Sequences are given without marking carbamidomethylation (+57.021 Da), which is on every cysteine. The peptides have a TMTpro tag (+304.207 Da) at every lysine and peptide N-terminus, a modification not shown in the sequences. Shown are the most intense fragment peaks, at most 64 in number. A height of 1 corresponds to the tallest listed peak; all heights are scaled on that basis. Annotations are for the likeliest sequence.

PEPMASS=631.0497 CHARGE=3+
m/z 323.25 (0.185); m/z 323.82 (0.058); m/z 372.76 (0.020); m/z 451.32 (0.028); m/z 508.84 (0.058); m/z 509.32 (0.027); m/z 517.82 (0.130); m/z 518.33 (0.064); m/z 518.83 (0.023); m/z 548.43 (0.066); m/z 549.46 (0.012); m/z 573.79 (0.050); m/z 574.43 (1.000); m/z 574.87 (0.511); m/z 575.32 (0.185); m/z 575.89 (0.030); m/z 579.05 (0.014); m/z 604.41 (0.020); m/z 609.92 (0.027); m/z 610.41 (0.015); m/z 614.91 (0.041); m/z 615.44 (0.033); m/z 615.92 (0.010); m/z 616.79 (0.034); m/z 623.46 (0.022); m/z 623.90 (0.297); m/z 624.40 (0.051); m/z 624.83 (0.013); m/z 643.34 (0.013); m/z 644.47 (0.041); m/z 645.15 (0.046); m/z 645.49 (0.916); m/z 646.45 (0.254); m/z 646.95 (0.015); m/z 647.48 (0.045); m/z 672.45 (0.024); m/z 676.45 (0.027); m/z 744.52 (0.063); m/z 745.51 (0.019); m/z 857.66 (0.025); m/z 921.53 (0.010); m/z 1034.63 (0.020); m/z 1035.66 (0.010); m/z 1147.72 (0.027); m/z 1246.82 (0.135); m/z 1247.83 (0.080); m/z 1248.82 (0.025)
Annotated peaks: 451.32 is y1, 548.43 is y2, 645.49 is y3, 323.25 is y3++, 744.52 is y4, 857.66 is y5, 644.47 is y9++, 604.41 is b3, 921.53 is b6, 1034.63 is b7, 517.82 is b7++, 1147.72 is b8, 574.43 is b8++, 1246.82 is b9, 623.90 is b9++, 672.45 is b10++, 508.84 is b7-H2O++, 614.91 is b9-H2O++, 549.46 is y2 isotope, 646.45 is y3 isotope, 745.51 is y4 isotope, 1035.66 is b7 isotope, 1247.83 is b9 isotope
Possible peptides:
1. ADLSETIIVPPK	confident, 99%
Modified residues: only the fixed ones
Molecular formula: C74[13C]14H149N15[15N]4O25
Error: -2.7 ppm
Share of listed intensity explained: 72%
Backbone bonds with an ion: 7 of 11
Protein: Ig-like domain-containing protein (LOC717432, A0A5F8A179)
Protein positions: 354-365
Organism: Macaca mulatta
Measured neutral mass: 1890.127 Da
Stretches of unproven order: A1-L3, S4-T6

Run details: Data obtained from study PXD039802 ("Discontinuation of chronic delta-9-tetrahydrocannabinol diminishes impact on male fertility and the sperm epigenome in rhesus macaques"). Sample species: Macaca mulatta. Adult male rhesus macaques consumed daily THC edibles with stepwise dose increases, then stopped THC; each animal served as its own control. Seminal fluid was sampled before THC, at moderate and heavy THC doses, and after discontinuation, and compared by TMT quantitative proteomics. Sample details: run type: fraction series; material: seminal fluid; mixed conditions: pre-THC, moderate THC, heavy THC and post-discontinuation samples plus pooled reference. The digesting enzyme was trypsin. Analysis was carried out on Orbitrap Fusion. MS2 resolution: low (0.5 m/z tolerance).